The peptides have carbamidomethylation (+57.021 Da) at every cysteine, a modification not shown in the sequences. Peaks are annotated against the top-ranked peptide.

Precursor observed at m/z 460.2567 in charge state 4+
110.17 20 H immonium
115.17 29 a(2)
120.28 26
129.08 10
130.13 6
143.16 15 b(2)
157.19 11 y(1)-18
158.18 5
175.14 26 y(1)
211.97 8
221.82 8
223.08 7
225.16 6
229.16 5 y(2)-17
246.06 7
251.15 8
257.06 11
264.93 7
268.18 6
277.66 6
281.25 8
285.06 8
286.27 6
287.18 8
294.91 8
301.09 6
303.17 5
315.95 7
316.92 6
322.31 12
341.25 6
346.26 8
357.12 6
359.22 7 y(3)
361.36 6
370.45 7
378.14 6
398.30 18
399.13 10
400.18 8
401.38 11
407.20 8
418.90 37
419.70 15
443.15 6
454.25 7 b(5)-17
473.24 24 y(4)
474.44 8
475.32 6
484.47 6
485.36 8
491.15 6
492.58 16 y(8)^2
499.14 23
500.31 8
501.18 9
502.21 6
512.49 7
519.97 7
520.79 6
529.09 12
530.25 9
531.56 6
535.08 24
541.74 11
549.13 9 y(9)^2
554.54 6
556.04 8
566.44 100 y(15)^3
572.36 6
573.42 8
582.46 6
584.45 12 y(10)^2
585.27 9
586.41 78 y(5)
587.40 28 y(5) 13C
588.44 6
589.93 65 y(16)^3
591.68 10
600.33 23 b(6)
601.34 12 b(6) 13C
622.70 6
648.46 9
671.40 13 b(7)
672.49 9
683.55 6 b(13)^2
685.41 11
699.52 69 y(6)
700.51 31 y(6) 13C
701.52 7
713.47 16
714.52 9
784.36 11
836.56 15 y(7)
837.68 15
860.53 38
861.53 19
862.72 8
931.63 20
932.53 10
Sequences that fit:
1) AAGRDEAALFHLLNLAR, very high
PTMs: none; Formula: C81H132N26O23; Monoisotopic mass: 1836.9959 Da; Error: +1.0 ppm; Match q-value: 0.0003; Observed mass: 1836.998 Da; Residues the ladder does not order: G3-E6, L15-A16

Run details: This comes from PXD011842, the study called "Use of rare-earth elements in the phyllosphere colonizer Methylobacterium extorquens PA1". Source species: Methylorubrum extorquens PA1. The sample: strain: PA1; material: bacterial cells. enzyme=trypsin. Fragmentation: HCD; instrument: Orbitrap Fusion. Fragment masses are of low resolution, good to about 0.5 m/z.